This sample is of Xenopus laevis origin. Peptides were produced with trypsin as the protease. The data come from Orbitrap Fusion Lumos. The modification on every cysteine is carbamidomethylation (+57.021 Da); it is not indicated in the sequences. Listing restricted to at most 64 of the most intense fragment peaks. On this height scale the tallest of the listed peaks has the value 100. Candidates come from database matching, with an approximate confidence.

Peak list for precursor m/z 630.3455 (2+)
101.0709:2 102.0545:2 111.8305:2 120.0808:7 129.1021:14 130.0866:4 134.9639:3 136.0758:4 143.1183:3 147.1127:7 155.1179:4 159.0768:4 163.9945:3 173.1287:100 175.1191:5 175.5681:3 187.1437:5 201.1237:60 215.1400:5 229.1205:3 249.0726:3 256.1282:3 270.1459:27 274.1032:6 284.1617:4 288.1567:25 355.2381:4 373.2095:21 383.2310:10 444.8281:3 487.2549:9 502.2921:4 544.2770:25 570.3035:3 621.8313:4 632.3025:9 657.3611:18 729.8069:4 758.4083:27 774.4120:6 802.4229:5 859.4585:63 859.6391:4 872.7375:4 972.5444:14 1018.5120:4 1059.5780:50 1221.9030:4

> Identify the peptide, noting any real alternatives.
SLSITTLGNPEK
Posterior probability: 0.99

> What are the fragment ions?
{"147.1127": "y1+ +K", "373.2095": "y3+ +PE", "487.2549": "y4+ +N", "544.2770": "y5+ +G", "657.3611": "y6+ +L", "758.4083": "y7+ +T", "859.4585": "y8+ +T", "972.5444": "y9+ +I", "1059.5780": "y10+ +S", "201.1237": "b2+ +SL", "288.1567": "b3+ +S", "502.2921": "b5+ +IT", "129.1021": "y1-H2O+", "130.0866": "y1-NH3+", "270.1459": "b3-H2O+", "383.2310": "b4-H2O+", "173.1287": "a2+", "621.8313": "precursor-NH3++", "187.1437": "int(IT-CO)", "215.1400": "int(IT)", "102.0545": "immonium E"}

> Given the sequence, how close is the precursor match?
Calc. m/z 630.3457, error -0.3 ppm.

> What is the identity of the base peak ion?
The m/z 173.1287 peak is a2+, meaning the first 2 residues (SL), charge 1+, minus CO.

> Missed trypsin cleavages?
None.